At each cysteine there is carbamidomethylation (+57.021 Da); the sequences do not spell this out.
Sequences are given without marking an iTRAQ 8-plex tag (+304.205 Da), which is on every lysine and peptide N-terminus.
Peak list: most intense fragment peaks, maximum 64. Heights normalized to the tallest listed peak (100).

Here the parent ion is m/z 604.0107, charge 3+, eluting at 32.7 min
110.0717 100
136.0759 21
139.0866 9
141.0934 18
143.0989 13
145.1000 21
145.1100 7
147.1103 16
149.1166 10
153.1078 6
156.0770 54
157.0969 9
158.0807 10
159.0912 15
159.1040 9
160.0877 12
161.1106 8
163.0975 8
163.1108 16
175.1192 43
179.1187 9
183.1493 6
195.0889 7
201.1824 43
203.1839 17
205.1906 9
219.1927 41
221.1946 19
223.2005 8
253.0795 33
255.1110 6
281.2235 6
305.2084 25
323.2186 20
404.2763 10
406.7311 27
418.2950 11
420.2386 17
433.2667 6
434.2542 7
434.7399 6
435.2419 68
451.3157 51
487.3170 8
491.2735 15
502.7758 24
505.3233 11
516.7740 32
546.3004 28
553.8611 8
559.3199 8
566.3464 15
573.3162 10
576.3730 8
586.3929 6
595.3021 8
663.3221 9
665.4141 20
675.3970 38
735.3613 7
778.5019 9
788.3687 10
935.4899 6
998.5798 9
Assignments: 451.32 is y(1)+; 566.35 is y(2)+; 665.41 is y(3)+; 778.50 is y(4)+; 998.58 is y(6)+; 420.24 is b(1)+; 491.27 is b(2)+; 675.40 is b(4)+; 406.73 is b(5)++; 435.24 is b(6)++; 516.77 is b(7)++; 573.32 is b(8)++; 559.32 is y(7)-H2O++; 110.07 is Imm-H; 136.08 is Imm-Y
Matches:
1) DAIAHGYIVDK (near certain)
PTMs: only the fixed ones
Chemical formula: C68[13C]14H132N20[15N]2O23
Monoisotopic mass: 1809.0246 Da
Precursor error: -7.9 ppm
Intensity explained: 38%
Bond coverage: 9 of 10
Precursor neutral mass: 1809.010 Da
Residues whose order the peaks leave open: I3-A4

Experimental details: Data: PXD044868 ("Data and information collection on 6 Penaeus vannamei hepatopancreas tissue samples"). Taxon: Penaeus vannamei. The sample: material: hepatopancreas; treatment: white spot syndrome virus infection; time: 12 h post infection. Proteins were subjected to digestion with trypsin. Acquired on Q Exactive HF.